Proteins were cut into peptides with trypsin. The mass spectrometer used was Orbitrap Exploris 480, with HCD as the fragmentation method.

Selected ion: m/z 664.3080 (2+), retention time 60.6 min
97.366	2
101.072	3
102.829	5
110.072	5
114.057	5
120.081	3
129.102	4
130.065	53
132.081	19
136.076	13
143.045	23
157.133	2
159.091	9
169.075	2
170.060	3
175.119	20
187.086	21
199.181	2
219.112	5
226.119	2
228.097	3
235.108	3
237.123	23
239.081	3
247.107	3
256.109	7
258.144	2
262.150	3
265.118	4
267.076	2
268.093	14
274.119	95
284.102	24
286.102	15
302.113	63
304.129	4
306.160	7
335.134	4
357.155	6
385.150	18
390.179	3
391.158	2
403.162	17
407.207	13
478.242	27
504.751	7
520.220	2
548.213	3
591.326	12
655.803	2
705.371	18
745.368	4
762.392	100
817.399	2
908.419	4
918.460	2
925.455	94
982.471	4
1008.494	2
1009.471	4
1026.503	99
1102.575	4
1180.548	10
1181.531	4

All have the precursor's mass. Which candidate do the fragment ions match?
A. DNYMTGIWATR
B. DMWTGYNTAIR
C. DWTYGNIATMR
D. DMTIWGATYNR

C - DWTYGNIATMR. Matched b and y ions by option: 1 for A, 1 for B, 11 for C and 1 for D.

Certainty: secure
Fragment assignments: 136.076 [imm Y] | 159.091 [imm W] | 175.119 [y_1+] | 237.123 [internal TY-CO] | 247.107 [internal TY-H2O] | 265.118 [internal TY] | 274.119 [a_2+] | 284.102 [b_2-H2O+] | 302.113 [b_2+] | 306.160 [y_2+] | 335.134 [internal YGN] | 385.150 [b_3-H2O+] | 390.179 [y_3-NH3+] | 403.162 [b_3+] | 407.207 [y_3+] | 478.242 [y_4+] | 504.751 [y_9-H2O++] | 548.213 [b_4-H2O+] | 591.326 [y_5+] | 705.371 [y_6+] | 745.368 [y_7-NH3+] | 762.392 [y_7+] | 925.455 [y_8+] | 1008.494 [y_9-H2O+] | 1009.471 [y_9-NH3+] | 1026.503 [y_9+]